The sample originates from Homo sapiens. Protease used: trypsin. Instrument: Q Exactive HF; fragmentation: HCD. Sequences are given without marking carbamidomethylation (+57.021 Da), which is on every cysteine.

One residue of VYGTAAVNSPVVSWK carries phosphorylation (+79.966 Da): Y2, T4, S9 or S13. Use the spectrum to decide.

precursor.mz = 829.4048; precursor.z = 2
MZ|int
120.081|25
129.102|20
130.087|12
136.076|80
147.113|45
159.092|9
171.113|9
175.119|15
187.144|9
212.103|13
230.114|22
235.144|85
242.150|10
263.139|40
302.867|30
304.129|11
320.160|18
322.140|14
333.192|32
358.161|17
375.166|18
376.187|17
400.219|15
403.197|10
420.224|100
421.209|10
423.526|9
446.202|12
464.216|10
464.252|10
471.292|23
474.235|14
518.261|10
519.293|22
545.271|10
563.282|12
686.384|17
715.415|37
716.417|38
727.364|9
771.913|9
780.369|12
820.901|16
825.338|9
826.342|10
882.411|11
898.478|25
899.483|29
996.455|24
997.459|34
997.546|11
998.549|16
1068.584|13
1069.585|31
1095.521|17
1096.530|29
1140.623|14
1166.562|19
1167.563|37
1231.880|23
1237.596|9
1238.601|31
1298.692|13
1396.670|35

The peptide is VYGTAAVNS[Phospho]PVVSWK, with the modification on S9. The assignment to S9 agrees with y3+ at 420.224, y4+ at 519.293 and y6+ at 715.415, while the assignment to S13 does not. Fits S9, not T4: y8+ at 996.455, y9+ at 1095.521 and y10+ at 1166.562. S9 fits b2+ at 263.139, y8+ at 996.455 and y10+ at 1166.562; the alternative, Y2, fails to.

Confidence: high
Ion assignments:
y3+: 420.224
a2+: 235.144
imm Y: 136.076
y1+: 147.113
b2+: 263.139
y6+: 715.415
y2+: 333.192
y8-H3PO4+: 898.478
y8+: 996.455
y4+: 519.293
GTA internal: 230.114
y1-H2O+: 129.102
y10+: 1166.562
b3+: 320.160
y9+: 1095.521
YGT internal: 322.140
b5-H2O+: 474.235
y10-H3PO4+: 1068.584
GTA-H2O internal: 212.103
b6+: 563.282
y1-NH3+: 130.087
YGT-H2O internal: 304.129
y7+: 882.411
y9-H3PO4+: 997.546
b4+: 421.209
b6-H2O+: 545.271
b4-H2O+: 403.197
AAV internal: 242.150
AV internal: 171.113
imm W: 159.092
y11+: 1237.596